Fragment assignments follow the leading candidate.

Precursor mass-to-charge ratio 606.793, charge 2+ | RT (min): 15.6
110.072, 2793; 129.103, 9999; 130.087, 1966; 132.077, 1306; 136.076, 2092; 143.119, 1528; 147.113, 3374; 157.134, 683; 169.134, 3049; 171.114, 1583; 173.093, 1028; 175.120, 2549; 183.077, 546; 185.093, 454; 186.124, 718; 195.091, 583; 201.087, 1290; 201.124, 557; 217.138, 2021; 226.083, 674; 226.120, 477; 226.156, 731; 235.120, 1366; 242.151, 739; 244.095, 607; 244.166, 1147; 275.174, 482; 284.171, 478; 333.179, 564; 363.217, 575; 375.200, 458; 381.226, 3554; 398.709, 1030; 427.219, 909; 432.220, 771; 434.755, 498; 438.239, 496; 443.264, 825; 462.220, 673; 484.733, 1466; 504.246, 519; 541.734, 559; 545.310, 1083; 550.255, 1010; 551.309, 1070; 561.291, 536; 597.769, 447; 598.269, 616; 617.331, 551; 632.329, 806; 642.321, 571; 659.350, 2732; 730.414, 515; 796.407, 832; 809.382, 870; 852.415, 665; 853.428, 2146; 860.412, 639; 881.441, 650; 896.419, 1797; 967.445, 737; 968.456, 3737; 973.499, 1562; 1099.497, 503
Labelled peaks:
mz,ion
110.072,immonium H
175.120,y1
217.138,a2
398.709,y6++
427.219,y7++
432.220,y3
484.733,y8++
541.734,y9-NH3++
545.310,y4
550.255,y9++
642.321,y5-NH3
659.350,y5
796.407,y6
853.428,y7
968.456,y8
1099.497,y9
Best match: LMDGHNLQER (99%)
Formula: C49H81N17O17S; Monoisotopic mass: 1211.5717 Da; Cleavages seen: 8 of 9; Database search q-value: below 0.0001; Observed mass: 1211.571 Da

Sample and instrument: Proteins were digested with trypsin. The spectra were recorded with HCD fragmentation.